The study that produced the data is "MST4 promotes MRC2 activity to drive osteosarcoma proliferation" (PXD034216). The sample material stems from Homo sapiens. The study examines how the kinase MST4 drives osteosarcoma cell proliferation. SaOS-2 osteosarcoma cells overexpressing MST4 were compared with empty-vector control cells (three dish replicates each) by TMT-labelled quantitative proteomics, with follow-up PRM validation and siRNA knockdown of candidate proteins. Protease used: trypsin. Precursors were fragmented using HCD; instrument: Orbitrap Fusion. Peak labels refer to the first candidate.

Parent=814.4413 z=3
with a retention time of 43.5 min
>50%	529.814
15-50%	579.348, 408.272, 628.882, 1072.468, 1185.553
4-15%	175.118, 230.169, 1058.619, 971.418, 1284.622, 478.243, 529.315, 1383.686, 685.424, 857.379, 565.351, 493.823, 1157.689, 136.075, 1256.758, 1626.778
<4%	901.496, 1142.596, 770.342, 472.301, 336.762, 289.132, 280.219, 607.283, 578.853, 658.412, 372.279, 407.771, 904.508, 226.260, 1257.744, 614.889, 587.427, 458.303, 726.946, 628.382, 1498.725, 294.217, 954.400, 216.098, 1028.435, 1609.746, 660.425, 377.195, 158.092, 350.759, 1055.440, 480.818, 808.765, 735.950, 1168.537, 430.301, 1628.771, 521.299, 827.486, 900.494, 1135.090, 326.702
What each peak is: y1 175.118, y3 377.195, y4 478.243, y5 607.283, y6 770.342, y7 857.379, y8 971.418, y9 1072.468, y10 1185.553, y11 1284.622, y12 1383.686, y13 1498.725, y14 1626.778, b1 587.427, b1++ 294.217, b2++ 350.759, b3++ 408.272, b4++ 472.301, b5 1058.619, b5++ 529.814, b6 1157.689, b6++ 579.348, b7 1256.758, b7++ 628.882, b8++ 685.424, b9++ 735.950, y1-NH3 158.092, y2-NH3 289.132, y8-NH3 954.400, y9-NH3 1055.440, y14-NH3 1609.746, b5-NH3++ 521.299, b9-H2O++ 726.946, b11-H2O++ 827.486, precursor-NH3+++ 808.765, int(TN) 216.098, imm Y 136.075, intact tag 230.169
Suggested sequence: (+229.16)-K(+229.16)IDQDVVITNSYETAMR
Estimated probability: 0.99
Mods: a TMT 6/10/11-plex tag on the N-terminus and a TMT 6/10/11-plex tag on K1 | Intensity explained: 84% | Protein: Nipped-B-like protein (NIPBL, Q6KC79) | Residues: 1520-1536 | Species: Homo sapiens